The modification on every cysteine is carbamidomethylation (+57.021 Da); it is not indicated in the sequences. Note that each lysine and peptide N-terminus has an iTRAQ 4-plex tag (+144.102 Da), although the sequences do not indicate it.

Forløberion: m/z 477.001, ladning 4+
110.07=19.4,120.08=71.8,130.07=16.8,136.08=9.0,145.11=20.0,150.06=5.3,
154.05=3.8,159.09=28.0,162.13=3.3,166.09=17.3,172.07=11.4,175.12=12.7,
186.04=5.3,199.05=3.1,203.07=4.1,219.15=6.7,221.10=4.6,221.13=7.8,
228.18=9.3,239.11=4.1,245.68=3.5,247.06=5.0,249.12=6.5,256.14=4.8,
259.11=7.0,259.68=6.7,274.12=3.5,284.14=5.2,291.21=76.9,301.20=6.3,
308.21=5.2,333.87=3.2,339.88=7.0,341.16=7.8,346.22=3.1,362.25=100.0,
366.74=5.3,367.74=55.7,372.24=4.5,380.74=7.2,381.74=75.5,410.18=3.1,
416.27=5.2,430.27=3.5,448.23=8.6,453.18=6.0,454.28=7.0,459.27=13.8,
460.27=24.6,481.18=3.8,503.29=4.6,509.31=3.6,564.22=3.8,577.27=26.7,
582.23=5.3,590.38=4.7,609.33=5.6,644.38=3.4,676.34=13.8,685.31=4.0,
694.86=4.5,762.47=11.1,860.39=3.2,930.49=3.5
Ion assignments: 166.09 is y1, 860.39 is y8, 259.68 is b2^2, 308.21 is b3^2, 762.47 is b4, 381.74 is b4^2, 430.27 is b5^2, 609.33 is b8^2, 694.86 is b10^2, 685.31 is y12-H2O^2, 341.16 is internal PWG, 410.18 is internal GNHT, 110.07 is Imm-H, 120.08 is Imm-F, 159.09 is Imm-W, 145.11 is tag ion
Best candidate: TKPFPWGDGNHTLF
P(correct): 0.99
Close rivals: none close
Mods: only the fixed ones; Protein match: Cytochrome c oxidase subunit 6A1, mitochondrial (Cox6a1, P43024); Protein positions: 83-96; Species: Mus musculus; Observed mass: 1903.975 Da; Specificity: one end was not made by the enzyme; Residues whose order the peaks leave open: T1-K2, G7-D8, G9-N10, H11-L13

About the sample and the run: The sample is from Mus musculus. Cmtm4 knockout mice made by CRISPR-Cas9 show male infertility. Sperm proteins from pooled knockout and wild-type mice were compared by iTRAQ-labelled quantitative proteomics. Recorded for this sample: material: sperm; itraq mix: Cmtm4 knockout and wild type. The protease here was trypsin. The instrument used was Q Exactive.